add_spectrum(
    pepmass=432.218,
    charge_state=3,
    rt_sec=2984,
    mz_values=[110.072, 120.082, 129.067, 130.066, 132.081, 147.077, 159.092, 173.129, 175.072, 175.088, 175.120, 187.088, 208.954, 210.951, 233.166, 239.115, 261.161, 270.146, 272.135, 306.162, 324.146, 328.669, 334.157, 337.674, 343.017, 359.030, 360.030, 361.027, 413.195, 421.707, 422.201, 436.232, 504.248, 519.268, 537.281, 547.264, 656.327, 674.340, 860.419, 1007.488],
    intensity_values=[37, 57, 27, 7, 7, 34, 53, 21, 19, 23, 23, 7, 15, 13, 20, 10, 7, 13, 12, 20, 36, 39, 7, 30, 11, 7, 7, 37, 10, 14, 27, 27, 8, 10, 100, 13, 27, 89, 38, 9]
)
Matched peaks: 175.120 = y(1)+ +R; 436.232 = y(3)+ +FN; 537.281 = y(4)+ +T; 674.340 = y(5)+ +H; 337.674 = y(5)++; 860.419 = y(6)+ +W; 1007.488 = y(7)+ +F; 504.248 = y(7)++; 175.072 = b(2)+ +SS; 272.135 = y(2)-NH3+; 519.268 = y(4)-H2O+; 656.327 = y(5)-H2O+; 328.669 = y(5)-H2O++; 421.707 = y(6)-H2O++; 422.201 = y(6)-NH3++; 270.146 = b(3)-H2O+; 147.077 = a(2)+; 233.166 = internal LF-CO; 239.115 = internal HT; 261.161 = internal LF; 306.162 = internal FW-CO; 324.146 = internal WH; 334.157 = internal FW; 110.072 = immonium H; 120.082 = immonium F; 159.092 = immonium W
Best match: SSLFWHTFNR 99%
Molecular formula: C61H83N17O15; Monoisotopic mass: 1293.6255 Da; Matched intensity: 79%; From protein: Spermatogenesis-associated protein 13 (SPATA13, Q96N96); Protein positions: 637-646; Protein's organism: Homo sapiens; Residues whose order the peaks leave open: F8-N9

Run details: The sample was taken from Homo sapiens. The proteins had been digested by trypsin. These are HCD spectra.